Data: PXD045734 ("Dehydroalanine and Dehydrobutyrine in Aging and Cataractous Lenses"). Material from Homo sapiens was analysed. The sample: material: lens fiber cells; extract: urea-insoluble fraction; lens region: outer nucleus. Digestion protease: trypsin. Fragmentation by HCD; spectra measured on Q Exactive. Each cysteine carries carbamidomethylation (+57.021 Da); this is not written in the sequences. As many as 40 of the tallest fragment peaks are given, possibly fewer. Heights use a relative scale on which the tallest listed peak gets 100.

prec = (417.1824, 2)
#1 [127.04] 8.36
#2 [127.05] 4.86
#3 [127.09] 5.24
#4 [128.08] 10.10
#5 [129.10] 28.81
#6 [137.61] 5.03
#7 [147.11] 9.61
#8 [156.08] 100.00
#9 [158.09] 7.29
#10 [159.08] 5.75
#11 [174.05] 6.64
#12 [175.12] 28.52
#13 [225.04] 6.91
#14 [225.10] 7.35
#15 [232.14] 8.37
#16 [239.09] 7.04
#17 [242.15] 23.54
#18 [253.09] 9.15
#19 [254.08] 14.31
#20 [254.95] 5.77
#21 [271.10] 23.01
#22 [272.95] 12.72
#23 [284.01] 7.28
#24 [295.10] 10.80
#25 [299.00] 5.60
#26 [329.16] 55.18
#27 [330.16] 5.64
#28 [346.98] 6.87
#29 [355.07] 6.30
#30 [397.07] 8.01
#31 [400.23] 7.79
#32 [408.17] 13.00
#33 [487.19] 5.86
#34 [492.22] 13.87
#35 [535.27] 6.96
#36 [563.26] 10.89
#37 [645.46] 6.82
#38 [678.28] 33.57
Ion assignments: 156.08 y1 | 271.10 y2 | 329.16 b3 | 492.22 b4 | 563.26 b5 | 678.28 b6 | 253.09 y2-H2O | 487.19 y4-H2O | 408.17 precursor-H2O(2+)
Peptide: RGDYADH (fairly high)
Mods: none | Mass error: +4.6 ppm | Protein match: Gamma-crystallin D (CRYGD, P07320) | Precursor neutral mass: 832.350 Da | Specificity: one end was not made by the enzyme | Order taken from the database: R1-D3